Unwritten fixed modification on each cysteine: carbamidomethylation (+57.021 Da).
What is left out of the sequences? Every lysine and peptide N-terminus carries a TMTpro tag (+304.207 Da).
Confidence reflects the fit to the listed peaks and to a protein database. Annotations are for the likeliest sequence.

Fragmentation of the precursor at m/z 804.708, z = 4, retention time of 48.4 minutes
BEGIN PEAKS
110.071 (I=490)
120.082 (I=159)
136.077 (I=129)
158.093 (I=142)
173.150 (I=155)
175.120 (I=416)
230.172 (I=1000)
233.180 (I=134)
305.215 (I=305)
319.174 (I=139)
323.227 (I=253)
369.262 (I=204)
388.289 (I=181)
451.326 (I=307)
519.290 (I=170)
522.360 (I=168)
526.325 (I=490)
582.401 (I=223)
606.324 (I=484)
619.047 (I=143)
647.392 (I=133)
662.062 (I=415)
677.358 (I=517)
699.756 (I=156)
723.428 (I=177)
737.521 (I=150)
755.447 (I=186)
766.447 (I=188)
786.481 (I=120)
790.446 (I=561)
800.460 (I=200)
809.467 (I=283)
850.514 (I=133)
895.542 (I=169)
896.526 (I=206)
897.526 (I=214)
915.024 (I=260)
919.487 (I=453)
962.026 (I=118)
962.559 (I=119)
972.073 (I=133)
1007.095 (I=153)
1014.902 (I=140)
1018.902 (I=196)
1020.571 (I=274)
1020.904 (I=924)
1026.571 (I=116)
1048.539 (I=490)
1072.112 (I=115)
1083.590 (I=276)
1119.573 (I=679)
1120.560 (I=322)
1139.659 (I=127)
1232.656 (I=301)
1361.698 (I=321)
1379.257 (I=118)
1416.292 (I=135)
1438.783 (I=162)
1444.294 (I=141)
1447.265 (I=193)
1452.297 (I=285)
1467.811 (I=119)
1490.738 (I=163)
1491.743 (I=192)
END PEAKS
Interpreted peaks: 158.09 -> y1-NH3, 175.12 -> y1, 305.22 -> tag ion, 319.17 -> y3, 369.26 -> b1^2+, 519.29 -> y5, 526.33 -> b4^2+, 606.32 -> y6, 619.05 -> b8^3+, 647.39 -> b6^2+, 662.06 -> b9^3+, 677.36 -> y7, 699.76 -> b10^3+, 723.43 -> b11^3+, 737.52 -> b1, 766.45 -> b12^3+, 790.45 -> y8, 800.46 -> precursor-NH3^4+, 809.47 -> b13^3+, 919.49 -> y9, 962.03 -> y15^2+, 1048.54 -> y10, 1119.57 -> y11, 1232.66 -> y12, 1361.70 -> y13, 1490.74 -> y14, 1491.74 -> y14 iso1
Putative IDs:
1. KQADLEKEELAEELASSLSGR (near certain)
Monoisotopic mass: 3214.7867 Da; Intensity explained: 48%; Bonds covered: 15 of 20; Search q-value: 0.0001; Species: Mus musculus

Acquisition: Source species: Mus musculus. Sample conditions: material: medial prefrontal cortex. Protease used: trypsin. Instrument of acquisition: Orbitrap Fusion Lumos.